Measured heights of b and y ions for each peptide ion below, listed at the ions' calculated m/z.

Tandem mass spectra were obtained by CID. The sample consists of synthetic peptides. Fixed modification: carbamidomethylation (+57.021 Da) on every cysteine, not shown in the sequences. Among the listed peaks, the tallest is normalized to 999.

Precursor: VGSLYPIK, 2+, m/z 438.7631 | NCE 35
147.11(70) y(1),
157.10(230) b(2),
244.13(100) b(3),
260.20(20) y(2),
357.25(450) y(3),
360.72(180) y(6)²⁺,
389.23(30) y(7)²⁺,
520.31(739) y(4),
617.33(110) b(6),
633.40(230) y(5),
720.43(999) y(6),
730.41(210) b(7),
777.45(659) y(7)

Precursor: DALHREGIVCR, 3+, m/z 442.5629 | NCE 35
175.12(20) y(1),
187.07(110) b(2),
217.61(20) y(3)²⁺,
297.16(40) b(5)²⁺,
300.16(20) b(3),
335.15(50) y(2),
361.68(40) b(6)²⁺,
390.19(80) b(7)²⁺,
434.22(180) y(3),
445.24(20) y(7)²⁺,
446.74(10) b(8)²⁺,
496.27(30) b(9)²⁺,
513.77(999) y(8)²⁺,
547.30(30) y(4),
570.31(509) y(9)²⁺,
576.28(20) b(10)²⁺,
593.32(20) b(5),
604.32(70) y(5),
605.83(30) y(10)²⁺,
733.37(30) y(6),
779.38(20) b(7)

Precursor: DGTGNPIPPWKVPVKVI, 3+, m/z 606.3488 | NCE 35
231.17(24) y(2),
274.10(49) b(3),
278.20(37) y(5)²⁺,
331.12(24) b(4),
391.78(49) y(7)²⁺,
445.17(158) b(5),
458.33(37) y(4),
533.34(61) y(9)²⁺,
542.22(24) b(6),
555.39(292) y(5),
581.87(695) y(10)²⁺,
582.30(719) b(11)²⁺,
631.83(49) b(12)²⁺,
638.41(146) y(11)²⁺,
654.45(37) y(6),
655.30(134) b(7),
686.94(999) y(12)²⁺,
743.96(341) y(13)²⁺,
772.47(256) y(14)²⁺,
782.55(12) y(7),
793.94(49) b(15)²⁺,
823.00(24) y(15)²⁺,
843.47(61) b(16)²⁺,
1035.49(12) b(10),
1162.73(37) y(10),
1163.58(24) b(11)

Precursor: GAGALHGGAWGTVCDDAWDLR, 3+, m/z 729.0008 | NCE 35
288.20(220) y(2),
403.23(200) y(3),
439.72(40) b(10)²⁺,
468.23(50) b(11)²⁺,
507.27(40) b(6),
518.75(110) b(12)²⁺,
525.72(320) y(8)²⁺,
564.29(20) b(7),
568.29(220) b(13)²⁺,
575.25(190) y(9)²⁺,
589.31(270) y(4),
621.31(30) b(8),
625.78(100) y(10)²⁺,
648.30(170) b(14)²⁺,
654.29(120) y(11)²⁺,
660.35(140) y(5),
692.35(100) b(9),
705.81(190) b(15)²⁺,
747.33(100) y(12)²⁺,
763.33(140) b(16)²⁺,
775.37(160) y(6),
782.85(10) y(13)²⁺,
798.85(220) b(17)²⁺,
839.87(20) y(15)²⁺,
878.43(180) b(10),
890.40(380) y(7),
891.89(270) b(18)²⁺,
908.40(30) y(16)²⁺,
935.45(60) b(11),
949.40(350) b(19)²⁺,
964.94(30) y(17)²⁺,
1005.94(140) b(20)²⁺,
1028.97(20) y(19)²⁺,
1036.50(140) b(12),
1050.43(999) y(8),
1135.56(150) b(13),
1149.50(90) y(9),
1250.55(10) y(10),
1307.57(20) y(11)

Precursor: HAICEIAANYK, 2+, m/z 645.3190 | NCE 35
209.10(330) b(2),
310.18(80) y(2),
322.19(110) b(3),
362.68(30) b(6)²⁺,
398.19(30) b(7)²⁺,
424.22(100) y(3),
433.71(10) b(8)²⁺,
482.22(50) b(4),
484.73(20) y(8)²⁺,
495.26(140) y(4),
566.29(200) y(5),
572.27(70) b(10)²⁺,
611.26(120) b(5),
679.38(140) y(6),
724.34(180) b(6),
795.38(190) b(7),
808.42(120) y(7),
866.42(150) b(8),
968.45(589) y(8),
980.46(180) b(9),
1081.53(999) y(9),
1143.53(100) b(10),
1152.57(310) y(10)

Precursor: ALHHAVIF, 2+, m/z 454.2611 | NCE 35
166.09(190) y(1),
185.13(10) b(2),
279.17(360) y(2),
315.18(120) b(6)²⁺,
322.19(20) b(3),
362.20(30) y(6)²⁺,
371.72(999) b(7)²⁺,
530.28(40) b(5),
586.33(10) y(5),
629.35(689) b(6),
723.39(30) y(6),
742.44(390) b(7)